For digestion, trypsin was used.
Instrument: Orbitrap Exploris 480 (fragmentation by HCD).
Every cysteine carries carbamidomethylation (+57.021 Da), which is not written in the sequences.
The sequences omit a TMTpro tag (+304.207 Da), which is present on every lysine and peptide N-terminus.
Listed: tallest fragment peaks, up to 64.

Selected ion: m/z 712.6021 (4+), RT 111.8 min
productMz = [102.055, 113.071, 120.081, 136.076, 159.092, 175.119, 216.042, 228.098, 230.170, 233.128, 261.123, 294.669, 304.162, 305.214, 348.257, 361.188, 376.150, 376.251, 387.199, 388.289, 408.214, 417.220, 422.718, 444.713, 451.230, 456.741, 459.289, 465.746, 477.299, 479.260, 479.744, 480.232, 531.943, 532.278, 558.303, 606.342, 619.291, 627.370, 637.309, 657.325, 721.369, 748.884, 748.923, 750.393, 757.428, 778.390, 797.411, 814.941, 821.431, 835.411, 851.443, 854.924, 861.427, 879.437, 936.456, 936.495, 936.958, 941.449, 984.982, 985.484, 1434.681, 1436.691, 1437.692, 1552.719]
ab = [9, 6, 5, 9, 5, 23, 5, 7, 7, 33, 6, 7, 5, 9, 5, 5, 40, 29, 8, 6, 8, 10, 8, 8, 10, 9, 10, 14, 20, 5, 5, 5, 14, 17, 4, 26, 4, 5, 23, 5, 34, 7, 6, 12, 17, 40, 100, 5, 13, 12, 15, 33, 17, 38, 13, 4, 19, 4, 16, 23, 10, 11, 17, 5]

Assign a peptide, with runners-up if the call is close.
  ATEDGTPYDPY(+79.97)KALWFER | good, 95%

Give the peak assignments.
175.119 = y1 +R; 304.162 = y2 +E; 451.230 = y3 +F; 637.309 = y4 +W; 750.393 = y5 +L; 821.431 = y6 +A; 627.370 = y7(2+) +K; 748.884 = y8(2+) +Y(+79.97); 797.411 = y9(2+) +P; 531.943 = y9(3+); 854.924 = y10(2+) +D; 936.456 = y11(2+) +Y; 984.982 = y12(2+) +P; 376.251 = b1 +A; 477.299 = b2 +T; 606.342 = b3 +E; 721.369 = b4 +D; 778.390 = b5 +G; 879.437 = b6 +T; 459.289 = b2-H2O; 861.427 = b6-H2O; 348.257 = a1; 851.443 = a6; 233.128 = int. PY-CO; 261.123 = int. PY; 376.150 = int. PYD; 102.055 = imm E; 120.081 = imm F; 136.076 = imm Y; 159.092 = imm W; 216.042 = imm Y(ph); 305.214 = intact tag; 532.278 = y9(3+) isotope; 936.958 = y11(2+) isotope; 985.484 = y12(2+) isotope

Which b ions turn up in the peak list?
b1, b2, b3, b4, b5 and b6.

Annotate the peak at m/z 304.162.
The peak at m/z 304.162 comes from y2, that is, the last 2 residues (ER), charge 1+.